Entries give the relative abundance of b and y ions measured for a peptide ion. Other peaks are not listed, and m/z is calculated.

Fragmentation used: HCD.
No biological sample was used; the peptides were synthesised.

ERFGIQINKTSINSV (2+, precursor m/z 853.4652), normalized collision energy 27
319.16 (10.00) [y3]
603.32 (10.00) [b5]
637.85 (10.00) [b11²⁺]
694.39 (20.00) [b12²⁺]
731.38 (20.00) [b6]
751.41 (30.00) [b13²⁺]
788.94 (10.00) [y14²⁺]
794.93 (20.00) [b14²⁺]
844.47 (100.00) [b7]
958.51 (20.00) [b8]
1086.61 (20.00) [b9]
1187.65 (10.00) [b10]

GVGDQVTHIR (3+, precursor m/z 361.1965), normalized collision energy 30
157.10 (18.99) [b2]
175.12 (27.00) [y1]
213.13 (7.00) [y3²⁺]
263.66 (8.00) [y4²⁺]
288.20 (21.00) [y2]
313.19 (3.00) [y5²⁺]
377.22 (4.00) [y6²⁺]
425.26 (34.01) [y3]
434.74 (5.00) [y7²⁺]
454.24 (3.00) [b9²⁺]
463.25 (15.00) [y8²⁺]
526.31 (100.00) [y4]
625.38 (48.00) [y5]
753.44 (11.00) [y6]

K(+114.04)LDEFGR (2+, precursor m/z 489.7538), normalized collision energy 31
175.12 (3.00) [y1]
232.14 (8.00) [y2]
356.23 (6.00) [b2]
379.21 (18.01) [y3]
471.26 (4.00) [b3]
508.25 (23.00) [y4]
600.30 (1.00) [b4]
623.28 (100.00) [y5]
736.36 (38.99) [y6]
747.37 (2.00) [b5]

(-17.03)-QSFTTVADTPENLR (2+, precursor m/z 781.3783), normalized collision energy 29
175.12 (6.00) [y1]
288.20 (3.00) [y2]
346.14 (3.00) [b3]
402.25 (4.00) [y3]
447.19 (13.00) [b4]
507.76 (1.00) [y9²⁺]
548.24 (7.00) [b5]
628.34 (38.99) [y5]
647.30 (4.00) [b6]
718.34 (3.00) [b7]
729.39 (37.99) [y6]
844.42 (37.01) [y7]
915.45 (100.00) [y8]
934.42 (3.00) [b9]
1014.52 (31.01) [y9]
1115.57 (12.00) [y10]